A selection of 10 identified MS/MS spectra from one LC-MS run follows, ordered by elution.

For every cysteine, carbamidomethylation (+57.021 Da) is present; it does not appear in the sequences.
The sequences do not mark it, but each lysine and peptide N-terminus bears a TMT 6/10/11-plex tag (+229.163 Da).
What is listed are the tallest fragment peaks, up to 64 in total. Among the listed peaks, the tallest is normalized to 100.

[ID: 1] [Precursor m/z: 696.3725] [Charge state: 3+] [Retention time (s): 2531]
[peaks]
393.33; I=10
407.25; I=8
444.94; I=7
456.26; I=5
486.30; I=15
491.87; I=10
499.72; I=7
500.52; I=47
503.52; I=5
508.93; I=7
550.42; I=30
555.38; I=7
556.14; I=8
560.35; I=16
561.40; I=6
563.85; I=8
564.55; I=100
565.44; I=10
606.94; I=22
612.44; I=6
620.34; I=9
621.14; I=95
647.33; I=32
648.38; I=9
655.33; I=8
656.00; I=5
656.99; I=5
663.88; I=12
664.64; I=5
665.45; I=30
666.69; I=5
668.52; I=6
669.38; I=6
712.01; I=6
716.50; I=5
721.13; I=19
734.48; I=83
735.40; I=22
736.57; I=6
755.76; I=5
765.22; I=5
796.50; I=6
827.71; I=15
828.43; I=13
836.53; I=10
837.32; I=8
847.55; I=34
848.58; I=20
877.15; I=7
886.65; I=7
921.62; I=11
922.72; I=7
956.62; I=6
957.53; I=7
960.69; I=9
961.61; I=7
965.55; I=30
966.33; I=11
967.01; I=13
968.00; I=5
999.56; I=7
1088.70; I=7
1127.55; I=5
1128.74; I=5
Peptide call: SRPNEGEQLLSSGSVAAR (very strong, 99%)
Assignments:
407.25: b5++
486.30: y5-NH3
500.52: b7++
503.52: y5
560.35: y6
561.40: y6 M+1
564.55: b8++
621.14: b9++
647.33: y7
648.38: y7 M+1
716.50: y8-H2O
721.13: b11++
734.48: y8
735.40: y8 M+1
796.50: b5-NH3
827.71: b14-H2O++
836.53: b14++
847.55: y9
848.58: y9 M+1
921.62: b16++
960.69: y10
961.61: y10 M+1
999.56: b7
1088.70: y11
1127.55: b8

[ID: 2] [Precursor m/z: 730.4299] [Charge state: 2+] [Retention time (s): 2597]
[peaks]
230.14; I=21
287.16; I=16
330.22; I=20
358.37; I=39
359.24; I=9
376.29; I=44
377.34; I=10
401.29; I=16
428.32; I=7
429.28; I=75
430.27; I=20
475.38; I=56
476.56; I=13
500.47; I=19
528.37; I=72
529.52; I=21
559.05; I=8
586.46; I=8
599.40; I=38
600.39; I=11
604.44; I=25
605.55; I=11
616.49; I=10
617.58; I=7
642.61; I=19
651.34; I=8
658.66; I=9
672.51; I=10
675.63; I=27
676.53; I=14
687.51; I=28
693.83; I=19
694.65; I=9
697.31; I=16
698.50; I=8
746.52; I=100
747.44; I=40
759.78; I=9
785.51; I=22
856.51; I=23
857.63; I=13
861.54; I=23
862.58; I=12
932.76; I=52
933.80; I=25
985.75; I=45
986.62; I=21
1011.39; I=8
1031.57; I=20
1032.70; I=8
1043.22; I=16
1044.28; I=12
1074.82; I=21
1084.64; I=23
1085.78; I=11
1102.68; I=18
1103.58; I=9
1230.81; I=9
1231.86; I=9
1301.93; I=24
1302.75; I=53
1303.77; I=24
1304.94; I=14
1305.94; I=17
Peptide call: GAAVADAAEVK (very strong, 99%)
Assignments:
287.16: b1
330.22: a2
358.37: b2
359.24: b2 M+1
376.29: y1
377.34: y1 M+1
401.29: a3
429.28: b3
430.27: b3 M+1
475.38: y2
476.56: y2 M+1
500.47: a4
528.37: b4
529.52: b4 M+1
586.46: y3-H2O
599.40: b5
600.39: b5 M+1
604.44: y3
605.55: y3 M+1
746.52: y5
747.44: y5 M+1
785.51: b7
856.51: b8
857.63: b8 M+1
861.54: y6
862.58: y6 M+1
932.76: y7
933.80: y7 M+1
985.75: b9
986.62: b9 M+1
1031.57: y8
1032.70: y8 M+1
1084.64: b10
1085.78: b10 M+1
1102.68: y9
1103.58: y9 M+1

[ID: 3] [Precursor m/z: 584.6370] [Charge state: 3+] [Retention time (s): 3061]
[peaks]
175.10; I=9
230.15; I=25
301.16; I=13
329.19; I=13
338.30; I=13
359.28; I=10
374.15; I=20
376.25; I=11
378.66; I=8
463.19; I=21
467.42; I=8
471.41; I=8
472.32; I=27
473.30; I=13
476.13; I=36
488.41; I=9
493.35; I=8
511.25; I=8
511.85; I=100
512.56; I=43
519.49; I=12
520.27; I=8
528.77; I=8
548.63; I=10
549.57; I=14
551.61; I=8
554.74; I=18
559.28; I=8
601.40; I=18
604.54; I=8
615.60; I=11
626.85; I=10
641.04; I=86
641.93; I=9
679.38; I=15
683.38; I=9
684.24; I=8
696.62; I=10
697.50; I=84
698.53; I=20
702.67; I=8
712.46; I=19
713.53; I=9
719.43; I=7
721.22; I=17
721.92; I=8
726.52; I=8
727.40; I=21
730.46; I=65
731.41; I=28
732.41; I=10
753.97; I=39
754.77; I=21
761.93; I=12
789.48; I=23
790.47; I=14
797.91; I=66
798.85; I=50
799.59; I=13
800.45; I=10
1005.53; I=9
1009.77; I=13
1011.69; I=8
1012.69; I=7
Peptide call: VFRDCDEELLAR (very strong, 99%)
Assignments:
175.10: y1
301.16: a1 or y5++
329.19: b1
359.28: y3
374.15: b4++
472.32: y4
476.13: b2
511.85: b6++
601.40: y5
604.54: a3
641.04: b8++
697.50: b9++
712.46: y11++
719.43: a4
730.46: y6
731.41: y6 M+1
753.97: b10++
789.48: b11++
1005.53: y8

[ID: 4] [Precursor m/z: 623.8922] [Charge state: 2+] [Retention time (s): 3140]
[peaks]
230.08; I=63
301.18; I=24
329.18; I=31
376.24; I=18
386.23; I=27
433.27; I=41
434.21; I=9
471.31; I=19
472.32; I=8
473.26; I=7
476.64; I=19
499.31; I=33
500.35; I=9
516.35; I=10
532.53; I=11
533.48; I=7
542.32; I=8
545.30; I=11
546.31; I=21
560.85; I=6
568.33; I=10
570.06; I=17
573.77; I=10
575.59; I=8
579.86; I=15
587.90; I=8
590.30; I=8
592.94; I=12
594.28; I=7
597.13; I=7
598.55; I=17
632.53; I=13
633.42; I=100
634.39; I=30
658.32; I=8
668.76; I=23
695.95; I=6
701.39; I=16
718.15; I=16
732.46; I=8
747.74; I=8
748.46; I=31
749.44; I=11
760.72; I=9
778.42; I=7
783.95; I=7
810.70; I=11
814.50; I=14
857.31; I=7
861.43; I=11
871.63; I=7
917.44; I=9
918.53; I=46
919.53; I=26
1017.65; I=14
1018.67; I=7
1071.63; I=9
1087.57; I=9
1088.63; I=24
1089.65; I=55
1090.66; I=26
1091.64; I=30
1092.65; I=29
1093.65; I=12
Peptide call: VGLDSLGK (very strong, 99%)
Assignments:
301.18: a1
329.18: b1
376.24: y1
386.23: b2
433.27: y2
434.21: y2 M+1
471.31: a3
499.31: b3
500.35: b3 M+1
546.31: y3
633.42: y4
634.39: y4 M+1
701.39: b5
748.46: y5
749.44: y5 M+1
814.50: b6
861.43: y6
871.63: b7
918.53: y7
919.53: y7 M+1

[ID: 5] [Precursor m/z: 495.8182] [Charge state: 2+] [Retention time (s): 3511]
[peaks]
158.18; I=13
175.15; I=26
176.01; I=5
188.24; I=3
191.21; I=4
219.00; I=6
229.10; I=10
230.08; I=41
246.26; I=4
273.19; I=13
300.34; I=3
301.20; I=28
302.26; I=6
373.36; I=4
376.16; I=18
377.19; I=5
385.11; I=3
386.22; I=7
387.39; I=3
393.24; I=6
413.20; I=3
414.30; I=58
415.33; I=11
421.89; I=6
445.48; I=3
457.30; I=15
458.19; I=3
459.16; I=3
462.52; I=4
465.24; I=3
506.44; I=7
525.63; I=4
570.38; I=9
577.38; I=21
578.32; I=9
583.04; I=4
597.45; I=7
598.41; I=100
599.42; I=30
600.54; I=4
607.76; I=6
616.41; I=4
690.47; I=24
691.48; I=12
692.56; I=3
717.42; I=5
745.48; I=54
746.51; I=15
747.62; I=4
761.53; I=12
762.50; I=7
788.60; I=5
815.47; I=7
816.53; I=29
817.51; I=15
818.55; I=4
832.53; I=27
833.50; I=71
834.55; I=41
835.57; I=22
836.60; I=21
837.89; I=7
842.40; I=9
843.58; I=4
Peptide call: ALAIFAR (very strong, 99%)
Assignments:
158.18: y1-NH3
175.15: y1
229.10: y2-NH3
246.26: y2
273.19: a1
301.20: b1
376.16: y3-NH3
377.19: y3-NH3 M+1
386.22: a2
393.24: y3
414.30: b2
415.33: b2 M+1
457.30: a3
506.44: y4
570.38: a4
577.38: y5
578.32: y5 M+1
598.41: b4
599.42: b4 M+1
690.47: y6
691.48: y6 M+1
745.48: b5
746.51: b5 M+1
816.53: b6
817.51: b6 M+1

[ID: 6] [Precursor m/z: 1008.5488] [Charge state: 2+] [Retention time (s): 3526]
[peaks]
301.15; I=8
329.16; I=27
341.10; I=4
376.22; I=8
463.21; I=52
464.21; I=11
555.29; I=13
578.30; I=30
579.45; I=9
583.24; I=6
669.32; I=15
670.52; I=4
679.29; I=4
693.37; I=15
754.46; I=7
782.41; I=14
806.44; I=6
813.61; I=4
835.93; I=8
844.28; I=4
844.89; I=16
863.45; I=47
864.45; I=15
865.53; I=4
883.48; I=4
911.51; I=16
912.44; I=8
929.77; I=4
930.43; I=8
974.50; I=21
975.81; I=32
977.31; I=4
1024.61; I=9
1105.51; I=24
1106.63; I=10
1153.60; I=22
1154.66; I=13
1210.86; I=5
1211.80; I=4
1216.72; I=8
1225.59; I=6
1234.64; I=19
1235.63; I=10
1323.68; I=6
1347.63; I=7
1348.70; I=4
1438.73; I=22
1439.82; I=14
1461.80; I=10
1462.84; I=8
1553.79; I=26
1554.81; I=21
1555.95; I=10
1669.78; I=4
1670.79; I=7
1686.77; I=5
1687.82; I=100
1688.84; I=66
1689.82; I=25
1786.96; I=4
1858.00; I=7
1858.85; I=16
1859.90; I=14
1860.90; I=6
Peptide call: VPENIEIEGLDDSK (very strong, 99%)
Assignments:
301.15: a1
329.16: b1
376.22: y1
463.21: y2
464.21: y2 M+1
555.29: b3
578.30: y3
579.45: y3 M+1
669.32: b4
693.37: y4
754.46: a5
782.41: b5
806.44: y5
844.89: y13++
863.45: y6
864.45: y6 M+1
883.48: a6
911.51: b6
912.44: b6 M+1
974.50: y7-H2O
1024.61: b7
1105.51: y8
1106.63: y8 M+1
1153.60: b8
1154.66: b8 M+1
1234.64: y9
1235.63: y9 M+1
1323.68: b10
1347.63: y10
1348.70: y10 M+1
1438.73: b11
1439.82: b11 M+1
1461.80: y11
1462.84: y11 M+1
1553.79: b12
1554.81: b12 M+1
1669.78: y13-H2O
1670.79: y13-NH3
1687.82: y13
1688.84: y13 M+1

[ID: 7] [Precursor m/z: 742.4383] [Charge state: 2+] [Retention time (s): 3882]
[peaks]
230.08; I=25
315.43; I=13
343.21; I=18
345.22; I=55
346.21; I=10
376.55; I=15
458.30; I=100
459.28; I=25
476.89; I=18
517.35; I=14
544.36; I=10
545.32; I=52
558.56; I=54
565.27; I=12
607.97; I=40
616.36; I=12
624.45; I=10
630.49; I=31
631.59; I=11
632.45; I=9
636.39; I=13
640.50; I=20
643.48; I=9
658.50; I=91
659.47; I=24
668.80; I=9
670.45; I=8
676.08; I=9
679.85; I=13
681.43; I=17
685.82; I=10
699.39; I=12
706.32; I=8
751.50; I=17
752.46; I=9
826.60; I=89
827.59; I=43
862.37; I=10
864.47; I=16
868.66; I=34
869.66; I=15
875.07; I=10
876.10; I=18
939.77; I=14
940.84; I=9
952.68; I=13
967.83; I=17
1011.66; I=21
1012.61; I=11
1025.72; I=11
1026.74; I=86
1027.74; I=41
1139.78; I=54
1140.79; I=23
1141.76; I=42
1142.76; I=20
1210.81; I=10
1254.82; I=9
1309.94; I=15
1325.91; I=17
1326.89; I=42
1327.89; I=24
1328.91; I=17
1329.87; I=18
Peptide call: LDSLPIVGDAVR (very strong, 99%)
Assignments:
315.43: a1
343.21: b1
345.22: y3
458.30: b2
459.28: b2 M+1
517.35: y5
545.32: b3
616.36: y6
630.49: a4
640.50: b4-H2O
658.50: b4
659.47: b4 M+1
826.60: y8
827.59: y8 M+1
868.66: b6
869.66: b6 M+1
967.83: b7
1026.74: y10
1027.74: y10 M+1
1139.78: b9
1140.79: b9 M+1
1141.76: y11
1142.76: y11 M+1
1210.81: b10
1309.94: b11

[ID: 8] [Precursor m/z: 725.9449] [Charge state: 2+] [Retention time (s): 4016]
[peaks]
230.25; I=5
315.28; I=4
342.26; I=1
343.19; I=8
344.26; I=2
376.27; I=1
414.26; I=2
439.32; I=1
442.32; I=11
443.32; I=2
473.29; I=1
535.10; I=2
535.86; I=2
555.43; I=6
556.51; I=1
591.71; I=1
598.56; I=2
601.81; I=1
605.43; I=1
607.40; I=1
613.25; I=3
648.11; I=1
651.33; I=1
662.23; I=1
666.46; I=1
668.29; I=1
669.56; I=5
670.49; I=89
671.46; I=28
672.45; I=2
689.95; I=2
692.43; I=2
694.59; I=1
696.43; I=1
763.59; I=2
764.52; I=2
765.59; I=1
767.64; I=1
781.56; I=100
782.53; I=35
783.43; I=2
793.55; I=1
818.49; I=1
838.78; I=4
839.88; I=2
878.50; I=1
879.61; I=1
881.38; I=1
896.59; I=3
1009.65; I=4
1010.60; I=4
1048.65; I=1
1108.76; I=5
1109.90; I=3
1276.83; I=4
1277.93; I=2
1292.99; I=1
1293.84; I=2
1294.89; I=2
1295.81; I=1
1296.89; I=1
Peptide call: LVIDPAPLLDR (very strong, 99%)
Assignments:
315.28: a1
442.32: b2
443.32: b2 M+1
555.43: b3
556.51: b3 M+1
670.49: b4
671.46: b4 M+1
764.52: y7-NH3
765.59: y7-NH3 M+1
781.56: y7
782.53: y7 M+1
896.59: y8
1009.65: y9
1010.60: y9 M+1
1108.76: y10
1109.90: y10 M+1
1276.83: b10
1277.93: b10 M+1

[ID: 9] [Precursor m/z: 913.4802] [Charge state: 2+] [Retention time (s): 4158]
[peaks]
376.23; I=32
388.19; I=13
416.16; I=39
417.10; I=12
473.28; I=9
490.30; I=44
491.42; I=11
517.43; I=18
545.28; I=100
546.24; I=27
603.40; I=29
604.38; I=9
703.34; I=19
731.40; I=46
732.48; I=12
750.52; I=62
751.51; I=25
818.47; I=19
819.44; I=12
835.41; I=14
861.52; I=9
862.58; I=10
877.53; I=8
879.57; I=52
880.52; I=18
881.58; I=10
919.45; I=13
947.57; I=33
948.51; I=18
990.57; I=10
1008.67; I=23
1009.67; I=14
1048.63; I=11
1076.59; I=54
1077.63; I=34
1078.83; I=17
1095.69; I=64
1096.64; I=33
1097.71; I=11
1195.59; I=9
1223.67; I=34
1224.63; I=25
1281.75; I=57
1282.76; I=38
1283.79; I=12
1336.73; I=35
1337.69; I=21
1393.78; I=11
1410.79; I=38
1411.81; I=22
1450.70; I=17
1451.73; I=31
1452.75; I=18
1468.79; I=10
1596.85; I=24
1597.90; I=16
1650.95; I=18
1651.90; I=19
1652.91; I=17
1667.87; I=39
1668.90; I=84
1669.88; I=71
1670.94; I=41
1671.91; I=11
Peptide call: WEWSEEFLNK (very strong, 99%)
Assignments:
376.23: y1
388.19: a1
416.16: b1
417.10: b1 M+1
473.28: y2-NH3
490.30: y2
491.42: y2 M+1
517.43: a2
545.28: b2
546.24: b2 M+1
603.40: y3
604.38: y3 M+1
703.34: a3
731.40: b3
750.52: y4
751.51: y4 M+1
818.47: b4
819.44: b4 M+1
861.52: y5-H2O
862.58: y5-NH3
879.57: y5
880.52: y5 M+1
947.57: b5
948.51: b5 M+1
990.57: y6-H2O
1008.67: y6
1009.67: y6 M+1
1076.59: b6
1077.63: b6 M+1
1095.69: y7
1096.64: y7 M+1
1195.59: a7
1223.67: b7
1224.63: b7 M+1
1281.75: y8
1282.76: y8 M+1
1336.73: b8
1337.69: b8 M+1
1393.78: y9-NH3
1410.79: y9
1411.81: y9 M+1
1450.70: b9

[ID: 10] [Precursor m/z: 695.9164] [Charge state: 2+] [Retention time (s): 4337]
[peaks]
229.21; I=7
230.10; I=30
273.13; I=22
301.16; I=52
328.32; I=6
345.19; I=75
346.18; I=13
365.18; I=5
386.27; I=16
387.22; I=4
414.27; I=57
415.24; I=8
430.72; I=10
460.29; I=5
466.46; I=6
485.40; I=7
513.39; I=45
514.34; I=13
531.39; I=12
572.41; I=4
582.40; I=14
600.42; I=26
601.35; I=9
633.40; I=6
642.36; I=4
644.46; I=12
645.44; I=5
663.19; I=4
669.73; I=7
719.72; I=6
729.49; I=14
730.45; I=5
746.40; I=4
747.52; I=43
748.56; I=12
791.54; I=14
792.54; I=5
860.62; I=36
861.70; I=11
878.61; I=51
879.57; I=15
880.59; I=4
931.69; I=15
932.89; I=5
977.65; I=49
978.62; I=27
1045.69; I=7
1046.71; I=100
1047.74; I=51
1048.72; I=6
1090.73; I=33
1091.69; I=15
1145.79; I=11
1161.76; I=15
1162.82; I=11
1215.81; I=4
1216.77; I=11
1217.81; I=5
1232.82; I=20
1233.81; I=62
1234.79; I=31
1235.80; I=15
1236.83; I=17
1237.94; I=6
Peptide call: AIVSFIADVAR (very strong, 99%)
Assignments:
229.21: y2-NH3
273.13: a1
301.16: b1
328.32: y3-NH3
345.19: y3
386.27: a2
414.27: b2
415.24: b2 M+1
460.29: y4
485.40: a3
513.39: b3
531.39: y5
572.41: a4
582.40: b4-H2O
600.42: b4
601.35: b4 M+1
644.46: y6
645.44: y6 M+1
729.49: b5-H2O
730.45: b5-H2O M+1
747.52: b5
748.56: b5 M+1
791.54: y7
792.54: y7 M+1
860.62: b6
861.70: b6 M+1
878.61: y8
879.57: y8 M+1
931.69: b7
977.65: y9
978.62: y9 M+1
1046.71: b8
1047.74: b8 M+1
1090.73: y10
1091.69: y10 M+1
1145.79: b9
1216.77: b10
1217.81: b10 M+1

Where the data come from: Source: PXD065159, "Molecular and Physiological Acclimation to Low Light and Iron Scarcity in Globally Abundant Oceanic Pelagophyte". The material is from Pelagomonas calceolata. Protease used: trypsin. Which instrument and fragmentation? LTQ Orbitrap Velos and CID. Low-resolution MS/MS; allow 0.5 m/z on fragment masses.